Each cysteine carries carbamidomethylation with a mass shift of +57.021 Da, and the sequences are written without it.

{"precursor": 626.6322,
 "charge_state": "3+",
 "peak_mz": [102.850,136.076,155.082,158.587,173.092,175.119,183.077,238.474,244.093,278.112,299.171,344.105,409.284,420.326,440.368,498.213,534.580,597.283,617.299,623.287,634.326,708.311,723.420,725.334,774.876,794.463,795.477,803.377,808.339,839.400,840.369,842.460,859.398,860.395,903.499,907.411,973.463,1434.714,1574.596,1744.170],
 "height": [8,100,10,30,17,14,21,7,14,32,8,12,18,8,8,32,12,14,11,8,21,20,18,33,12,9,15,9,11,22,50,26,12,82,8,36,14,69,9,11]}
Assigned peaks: {"imm Y": 136.076, "a2": 173.092, "y1": 175.119, "b2-H2O": 183.077, "internal-EN": 244.093, "y3": 498.213, "y4": 597.283, "y5-NH3": 708.311, "y5": 725.334, "y12++": 774.876, "y13++": 839.400, "y6": 840.369, "b8-H2O": 907.411, "y11": 1434.714}
Peptide matches:
#1 EAENPREVLDQVCYR (confident)
Modifications: only the fixed ones
Chemical formula: C78H124N24O28S
Calculated mass: 1876.8738 Da
Precursor mass error: +0.5 ppm
Intensity explained: 52%
Species: Homo sapiens
Neutral mass: 1876.875 Da
Residues the ladder does not order: E1-A2, P5-L9, C13-Y14

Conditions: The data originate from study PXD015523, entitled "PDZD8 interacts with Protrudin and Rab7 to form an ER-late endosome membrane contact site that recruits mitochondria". The sample was obtained from Homo sapiens. Recorded for this sample: strain: HCT116; material: cells; treatment: DSP crosslinking; extract: immunoprecipitation, on-bead tryptic digest. The digest was prepared with trypsin. Spectrometer: Q Exactive Plus. Charge deconvolution was applied to those fragments whose charge was readable.